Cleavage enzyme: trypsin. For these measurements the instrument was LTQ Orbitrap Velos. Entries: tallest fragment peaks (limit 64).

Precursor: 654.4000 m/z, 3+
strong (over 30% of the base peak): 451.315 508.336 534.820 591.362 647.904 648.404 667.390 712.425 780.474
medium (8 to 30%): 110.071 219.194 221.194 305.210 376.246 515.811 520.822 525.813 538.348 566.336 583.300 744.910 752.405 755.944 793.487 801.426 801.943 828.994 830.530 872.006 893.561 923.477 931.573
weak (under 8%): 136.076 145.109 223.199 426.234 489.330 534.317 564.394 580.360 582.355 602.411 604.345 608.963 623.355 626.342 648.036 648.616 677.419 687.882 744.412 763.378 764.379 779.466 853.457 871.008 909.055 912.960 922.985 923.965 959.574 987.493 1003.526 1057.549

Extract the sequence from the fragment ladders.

The neutral mass of the precursor (m/z 654.4000, 3+) is 1960.178 Da.

y ions read from the C-terminal end; the starting point is water plus a proton (19.018):
y1 451.315: +432.297 = K(+304.21)
y2 538.348: +87.033 = S
y3 667.390: +129.042 = E
y4 780.474: +113.084 = L/I
y5 893.561: +113.087 = L/I
The last y ion falls 1067.62 short of MH+, which corresponds to an unresolved gap

The b series goes from the N-terminus, and its starting value is a proton (1.007):
b1 376.246: +375.239 = A with the terminal +304.21
b2 489.330: +113.084 = L/I
b3 602.411: +113.081 = L/I
b5 830.530: +228.119 = a mass that would fit D + L/I, or E + V
b6 931.573: +101.043 = T

From b 931.573, y 893.561 and the neutral mass: 137.06 = H

So far the sequence reads (itraq8)-ALL{228.119}THLLESK(itraq8), with masses in place of the unread parts. Any L could be I.

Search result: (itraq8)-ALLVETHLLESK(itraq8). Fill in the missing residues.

The gap of 228.119 is VE, calculated 228.111.
The whole peptide comes to 1960.182 Da, against 1960.178 measured.

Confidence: 99%
Fragment assignments: 591.362 b8(2+); 534.820 b7(2+); 780.474 y4; 648.404 b9(2+) 13C; 647.904 b9(2+); 712.425 b10(2+); 667.390 y3; 451.315 y1; 538.348 y2; 893.561 y5; 566.336 y7(2+); 931.573 b6; 525.813 b7-18(2+); 515.811 y6(2+); 830.530 b5; 110.071 immonium H; 755.944 b11(2+); 376.246 b1; 305.210 whole tag; 602.411 b3; 489.330 b2; 582.355 b8-18(2+)